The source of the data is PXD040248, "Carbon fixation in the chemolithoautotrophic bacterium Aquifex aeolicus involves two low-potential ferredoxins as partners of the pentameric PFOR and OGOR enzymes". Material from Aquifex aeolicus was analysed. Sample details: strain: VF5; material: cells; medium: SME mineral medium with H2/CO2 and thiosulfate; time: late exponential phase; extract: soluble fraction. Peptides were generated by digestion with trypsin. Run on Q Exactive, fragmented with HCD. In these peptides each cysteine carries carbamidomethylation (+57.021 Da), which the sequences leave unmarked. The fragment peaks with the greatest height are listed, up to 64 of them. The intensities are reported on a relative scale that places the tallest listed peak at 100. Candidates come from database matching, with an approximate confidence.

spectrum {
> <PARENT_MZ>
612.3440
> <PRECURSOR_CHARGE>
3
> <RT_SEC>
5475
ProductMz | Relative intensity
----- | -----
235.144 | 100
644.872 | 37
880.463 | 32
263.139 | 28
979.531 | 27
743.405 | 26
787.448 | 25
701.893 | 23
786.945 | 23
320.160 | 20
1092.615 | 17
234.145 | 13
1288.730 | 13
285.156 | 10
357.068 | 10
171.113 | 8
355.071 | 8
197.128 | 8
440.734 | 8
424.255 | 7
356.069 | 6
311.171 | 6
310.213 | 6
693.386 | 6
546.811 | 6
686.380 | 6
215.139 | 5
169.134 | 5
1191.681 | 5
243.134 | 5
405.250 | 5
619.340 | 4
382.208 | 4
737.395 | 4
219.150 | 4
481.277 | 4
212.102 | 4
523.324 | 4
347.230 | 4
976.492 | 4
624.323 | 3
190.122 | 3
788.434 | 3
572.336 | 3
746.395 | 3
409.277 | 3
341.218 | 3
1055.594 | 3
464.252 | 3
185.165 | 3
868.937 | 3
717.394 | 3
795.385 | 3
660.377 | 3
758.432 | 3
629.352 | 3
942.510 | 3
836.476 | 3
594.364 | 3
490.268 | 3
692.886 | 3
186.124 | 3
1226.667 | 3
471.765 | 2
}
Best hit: YVGINPVIVHGGGPQISK
Match confidence: 0.99
Mods: none; Formula: C84H135N23O23; Calculated monoisotopic mass: 1834.0101 Da; Mass error: +0.0 ppm; Matched intensity: 81%; Bonds covered: 15 of 17; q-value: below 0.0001; Protein match: Acetylglutamate kinase (argB, O67848); Neutral mass: 1834.010 Da; Order not fixed by the main ion series: P14-Q15, S17-K18
Interpreted peaks:
  169.134 internal PV-CO
  171.113 internal GI
  197.128 internal PV
  212.102 internal NP
  234.145 y2
  235.144 a2
  263.139 b2
  285.156 internal GIN
  310.213 internal PVI
  311.171 internal NPV
  320.160 b3
  347.230 y3
  382.208 internal GINP
  409.277 internal PVIV
  424.255 internal INPV
  440.734 y9 2+
  490.268 y10 2+
  546.811 b10 2+
  572.336 y5
  629.352 y6
  644.872 y13 2+
  686.380 y7
  692.886 y14-H2O 2+
  693.386 y14-NH3 2+
  701.893 y14 2+
  743.405 b7
  758.432 y15 2+
  786.945 y16 2+
  787.448 y16 2+ M+1
  836.476 y17 2+
  880.463 y9
  979.531 y10
  1092.615 b10
  1191.681 y12
  1288.730 y13